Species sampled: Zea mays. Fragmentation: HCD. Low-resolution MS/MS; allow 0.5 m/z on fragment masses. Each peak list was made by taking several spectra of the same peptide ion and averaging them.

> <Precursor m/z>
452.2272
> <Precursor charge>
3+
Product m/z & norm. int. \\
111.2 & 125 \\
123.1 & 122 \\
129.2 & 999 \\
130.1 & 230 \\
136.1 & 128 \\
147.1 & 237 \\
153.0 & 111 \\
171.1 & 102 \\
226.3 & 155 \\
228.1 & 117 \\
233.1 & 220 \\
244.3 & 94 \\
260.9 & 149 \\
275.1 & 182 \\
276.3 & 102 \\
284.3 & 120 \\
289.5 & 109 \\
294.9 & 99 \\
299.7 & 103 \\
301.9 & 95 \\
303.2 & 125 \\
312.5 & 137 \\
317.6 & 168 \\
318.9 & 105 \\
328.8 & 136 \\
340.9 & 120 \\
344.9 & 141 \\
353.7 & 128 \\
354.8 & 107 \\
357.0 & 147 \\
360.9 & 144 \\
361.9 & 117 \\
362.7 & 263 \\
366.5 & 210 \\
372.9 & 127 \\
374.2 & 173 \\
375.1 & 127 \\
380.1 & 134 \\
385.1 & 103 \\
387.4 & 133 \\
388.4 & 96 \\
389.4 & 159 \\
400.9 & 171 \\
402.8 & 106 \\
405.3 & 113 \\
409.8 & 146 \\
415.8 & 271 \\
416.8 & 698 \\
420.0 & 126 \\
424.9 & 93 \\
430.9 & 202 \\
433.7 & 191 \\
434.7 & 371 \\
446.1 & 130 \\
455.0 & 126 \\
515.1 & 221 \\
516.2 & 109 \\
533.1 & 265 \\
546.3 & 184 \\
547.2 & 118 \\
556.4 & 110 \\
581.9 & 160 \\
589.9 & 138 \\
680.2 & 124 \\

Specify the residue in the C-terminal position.
It is lysine (K).

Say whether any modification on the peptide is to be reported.
Yes; oxidation on M6.

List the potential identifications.
#1 KPYGSM[+15.9949]EGDVKK | 99%

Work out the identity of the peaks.
  129.2 y1-H2O
  136.1 Y immonium
  147.1 y1
  275.1 y2
  340.9 b6 2+
  374.2 y3
  405.3 b7 2+
  433.7 b8 2+
  446.1 b4
  533.1 b5
  546.3 y5
  680.2 b6

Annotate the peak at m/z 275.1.
m/z 275.1 is identified as y2, representing the last 2 residues (KK), charge 1+.

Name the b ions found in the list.
b4, b5, b6, b7 and b8.

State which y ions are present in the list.
y1, y2, y3 and y5.

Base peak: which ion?
The peak at m/z 129.2 comes from y1-H2O, that is, the last residue (K), charge 1+ after loss of water.